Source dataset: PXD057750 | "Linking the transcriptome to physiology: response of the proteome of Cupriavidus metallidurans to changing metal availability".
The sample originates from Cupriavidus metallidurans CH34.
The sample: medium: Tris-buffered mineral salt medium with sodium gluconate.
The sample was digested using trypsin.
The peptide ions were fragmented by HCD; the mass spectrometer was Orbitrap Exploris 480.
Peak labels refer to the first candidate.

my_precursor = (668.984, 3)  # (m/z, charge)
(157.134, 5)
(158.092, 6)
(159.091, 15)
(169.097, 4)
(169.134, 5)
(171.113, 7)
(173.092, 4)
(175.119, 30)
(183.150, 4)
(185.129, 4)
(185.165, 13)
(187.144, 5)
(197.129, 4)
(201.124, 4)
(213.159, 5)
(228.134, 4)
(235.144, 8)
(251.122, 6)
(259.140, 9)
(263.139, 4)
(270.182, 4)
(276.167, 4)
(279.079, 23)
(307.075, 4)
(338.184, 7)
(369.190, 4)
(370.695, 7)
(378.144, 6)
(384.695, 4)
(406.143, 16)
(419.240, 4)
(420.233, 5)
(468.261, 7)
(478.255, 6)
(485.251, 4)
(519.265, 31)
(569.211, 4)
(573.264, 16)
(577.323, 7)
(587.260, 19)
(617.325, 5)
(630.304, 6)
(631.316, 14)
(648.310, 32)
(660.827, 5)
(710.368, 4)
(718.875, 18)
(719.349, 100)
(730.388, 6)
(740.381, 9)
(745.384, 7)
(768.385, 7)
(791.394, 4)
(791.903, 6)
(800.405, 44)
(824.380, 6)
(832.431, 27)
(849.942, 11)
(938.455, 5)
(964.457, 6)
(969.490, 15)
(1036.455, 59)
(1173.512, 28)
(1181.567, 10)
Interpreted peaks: y1 175.12, y2 276.17, y4 519.27, y5 648.31, y6 719.35, y7 832.43, y8 969.49, y8++ 485.25, y10 1181.57, y12++ 718.88, y13++ 800.41, y14++ 849.94, b2 307.08, b3 406.14, b4 569.21, b6 824.38, b8 1036.46, b9 1173.51, b9++ 587.26, y1-NH3 158.09, y2-NH3 259.14, y5-H2O 630.30, y11-NH3++ 660.83, y12-NH3++ 710.37, y13-H2O++ 791.39, y13-NH3++ 791.90, a2 279.08, a3 378.14, internal LA-CO 157.13, internal LA 185.13, internal YV-CO 235.14, internal YV 263.14, internal RPD 369.19, internal YVR 419.24, imm W 159.09
Match: C[Pyro-carbamidomethyl]YVYVRPDHLAEGWTR
Certainty: favoured, 75%
Other candidates: something else (outside chance, 25%)
Measured neutral mass: 2003.930 Da